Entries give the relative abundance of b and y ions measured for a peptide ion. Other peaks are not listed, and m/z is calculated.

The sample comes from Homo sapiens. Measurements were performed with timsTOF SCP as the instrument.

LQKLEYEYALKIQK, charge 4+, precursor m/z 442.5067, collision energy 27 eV
242.150 100 b2
275.171 63 y2
370.245 52 b3
388.255 52 y3
516.350 93 y4
534.274 73 b8(2+)
629.434 42 y5
700.472 35 y6
863.535 52 y7

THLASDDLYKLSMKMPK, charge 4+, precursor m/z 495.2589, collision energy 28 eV
239.114 49 b2
244.166 38 y2
352.198 56 b3
375.206 71 y3
423.235 37 b4
481.780 55 y8(2+)
503.301 58 y4
563.312 100 y9(2+)
625.294 37 b6
634.341 58 y5
721.374 40 y6
740.321 46 b7
853.405 63 b8